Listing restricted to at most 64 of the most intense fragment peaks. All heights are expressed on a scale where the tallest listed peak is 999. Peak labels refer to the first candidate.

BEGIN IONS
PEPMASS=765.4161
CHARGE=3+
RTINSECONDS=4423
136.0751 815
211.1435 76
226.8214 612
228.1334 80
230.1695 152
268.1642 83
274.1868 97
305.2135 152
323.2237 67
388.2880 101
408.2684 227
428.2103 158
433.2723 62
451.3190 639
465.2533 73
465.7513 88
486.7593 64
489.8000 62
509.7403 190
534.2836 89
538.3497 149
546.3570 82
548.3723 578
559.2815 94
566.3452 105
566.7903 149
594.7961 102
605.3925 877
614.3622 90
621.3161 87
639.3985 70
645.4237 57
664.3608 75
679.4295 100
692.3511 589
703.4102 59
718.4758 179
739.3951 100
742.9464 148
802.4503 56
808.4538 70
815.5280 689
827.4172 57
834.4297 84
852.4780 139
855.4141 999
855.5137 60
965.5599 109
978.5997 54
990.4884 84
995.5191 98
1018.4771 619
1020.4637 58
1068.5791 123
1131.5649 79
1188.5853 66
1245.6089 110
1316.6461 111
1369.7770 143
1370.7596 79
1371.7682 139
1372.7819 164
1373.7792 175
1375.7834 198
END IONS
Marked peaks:
  451.3190 y1 +K[+304.2071]
  548.3723 y2 +P
  605.3925 y3 +G
  718.4758 y4 +L
  815.5280 y5 +P
  408.2684 y5^2+
  978.5997 y6 +Y
  489.8000 y6^2+
  534.2836 b2 +[+304.2071]-ND
  621.3161 b3 +S
  692.3511 b4 +A
  855.4141 b5 +Y
  1018.4771 b6 +Y
  1131.5649 b7 +I
  1188.5853 b8 +G
  1245.6089 b9 +G
  1316.6461 b10 +A
  664.3608 a4
  827.4172 a5
  990.4884 a6
  211.1435 PL internal
  228.1334 IGG internal
  268.1642 PLG internal
  136.0751 imm Y
  305.2135 intact tag
Possible identities: {"[+304.2071]-NDSAYYIGGAYPLGPK[+304.2071]": 0.99}
Molecular formula: C94[13C]14H162N20[15N]4O30
Calculated mass: 2293.2240 Da
Cleavages seen: 14 of 15
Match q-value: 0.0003
Organism: Bdellovibrio bacteriovorus
Order not shown by the fragments: N1-D2

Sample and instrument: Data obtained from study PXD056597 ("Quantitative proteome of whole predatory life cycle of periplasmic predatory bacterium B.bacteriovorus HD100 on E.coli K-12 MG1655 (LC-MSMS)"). Source organism: Bdellovibrio bacteriovorus HD100. Sample details: strain: HD100 and K-12 MG1655; material: cell pellet; genotype: wild type; medium: Ca/HEPES buffer. For digestion, trypsin was used. Mass spectrometer used: Orbitrap Fusion Lumos.